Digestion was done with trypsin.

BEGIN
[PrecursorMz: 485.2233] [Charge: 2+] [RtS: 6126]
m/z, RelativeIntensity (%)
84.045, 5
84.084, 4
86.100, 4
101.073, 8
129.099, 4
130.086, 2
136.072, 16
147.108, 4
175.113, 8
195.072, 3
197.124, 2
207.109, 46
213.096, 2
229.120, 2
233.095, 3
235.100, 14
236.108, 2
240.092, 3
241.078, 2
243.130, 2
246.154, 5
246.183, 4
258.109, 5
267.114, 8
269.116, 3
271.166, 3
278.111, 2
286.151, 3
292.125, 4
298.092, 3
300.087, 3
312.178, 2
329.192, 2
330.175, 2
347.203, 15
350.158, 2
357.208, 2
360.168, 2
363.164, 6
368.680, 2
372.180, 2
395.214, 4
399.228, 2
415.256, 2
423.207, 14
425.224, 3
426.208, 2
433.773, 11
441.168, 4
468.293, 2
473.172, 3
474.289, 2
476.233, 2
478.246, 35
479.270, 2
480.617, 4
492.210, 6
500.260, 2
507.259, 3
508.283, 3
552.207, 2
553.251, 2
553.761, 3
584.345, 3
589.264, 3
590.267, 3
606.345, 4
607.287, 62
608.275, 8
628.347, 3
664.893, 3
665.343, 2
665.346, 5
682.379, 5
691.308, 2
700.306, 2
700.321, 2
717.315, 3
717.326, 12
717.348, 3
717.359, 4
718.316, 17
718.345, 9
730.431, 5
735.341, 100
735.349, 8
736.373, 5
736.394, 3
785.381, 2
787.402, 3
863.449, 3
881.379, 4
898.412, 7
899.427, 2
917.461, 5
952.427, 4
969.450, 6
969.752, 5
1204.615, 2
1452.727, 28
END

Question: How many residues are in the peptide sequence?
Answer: 8 residues long.

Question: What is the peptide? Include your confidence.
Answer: AYQEMTAR
Match probability: 99%

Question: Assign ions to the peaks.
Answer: y5 = 607.287, a2 = 207.109, y4 = 478.246, y6-NH3 = 718.316, y3 = 347.203, y6-H2O = 717.326, y6 = 735.349, y7 = 898.412, p = 969.450, b3 = 363.164, b4 = 492.210, y2 = 246.154, E-H2O immonium = 84.045, y7-NH3 = 881.379, y5-NH3 = 590.267, y3-H2O = 329.192, y3-NH3 = 330.175

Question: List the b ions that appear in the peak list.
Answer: b3 and b4.

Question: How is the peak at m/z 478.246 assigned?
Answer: m/z 478.246 represents y4, namely the last 4 residues (MTAR), charge 1+.